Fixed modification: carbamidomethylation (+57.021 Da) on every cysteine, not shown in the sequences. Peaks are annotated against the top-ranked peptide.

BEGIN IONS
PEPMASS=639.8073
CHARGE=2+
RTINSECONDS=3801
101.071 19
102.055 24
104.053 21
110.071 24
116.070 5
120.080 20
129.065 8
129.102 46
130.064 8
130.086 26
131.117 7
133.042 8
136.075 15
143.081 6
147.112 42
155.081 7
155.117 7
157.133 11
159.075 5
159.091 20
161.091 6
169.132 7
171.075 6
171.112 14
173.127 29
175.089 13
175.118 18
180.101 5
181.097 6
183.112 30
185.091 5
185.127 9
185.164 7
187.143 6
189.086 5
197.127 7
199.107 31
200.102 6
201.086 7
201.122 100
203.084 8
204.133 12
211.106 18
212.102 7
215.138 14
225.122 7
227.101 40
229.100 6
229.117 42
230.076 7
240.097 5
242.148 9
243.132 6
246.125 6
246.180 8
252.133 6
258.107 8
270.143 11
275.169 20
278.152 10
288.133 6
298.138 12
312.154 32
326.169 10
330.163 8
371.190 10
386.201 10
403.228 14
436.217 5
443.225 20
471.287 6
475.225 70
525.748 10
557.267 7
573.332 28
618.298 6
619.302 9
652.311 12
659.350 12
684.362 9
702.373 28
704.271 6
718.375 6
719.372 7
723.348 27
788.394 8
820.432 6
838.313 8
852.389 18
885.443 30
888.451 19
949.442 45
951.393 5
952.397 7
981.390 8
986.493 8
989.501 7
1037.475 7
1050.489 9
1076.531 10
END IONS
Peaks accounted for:
* 101.071 = Q immonium
* 102.055 = a1
* 104.053 = M immonium
* 129.102 = y1-H2O
* 130.086 = y1-NH3
* 147.112 = y1
* 201.122 = a2
* 211.106 = b2-H2O
* 229.117 = b2
* 246.180 = y2
* 298.138 = int. PEA
* 312.154 = b3-H2O
* 330.163 = b3
* 443.225 = y8-CH4SO(2+)
* 475.225 = y8(2+)
* 525.748 = y9(2+)
* 652.311 = y5
* 659.350 = y6-CH4SO
* 704.271 = int. PEAM(ox)QM
* 723.348 = y6
* 788.394 = y7-CH4SO
* 852.389 = y7
* 885.443 = y8-CH4SO
* 949.442 = y8
* 986.493 = y9-CH4SO
* 1050.489 = y9
Peptide call: EVTPEAM(ox)QMVK
Match probability: 60%
Lower-ranked matches: EVTPEAMQM(ox)VK [40%]
The peaks do not settle the modification site.
Neutral mass: 1277.600 Da
Probable second peptide in the scan: LSSTWEGIQAGK (2+, m/z 638.83): y2 204.133, y3 275.169, y4 403.228, y6 573.332, y7 702.373, y8 888.451, y9 989.501, y10 1076.531

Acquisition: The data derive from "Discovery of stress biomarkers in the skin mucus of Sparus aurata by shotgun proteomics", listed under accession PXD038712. Source organism: Sparus aurata. The proteins underwent trypsin digestion. Data acquired on Q Exactive.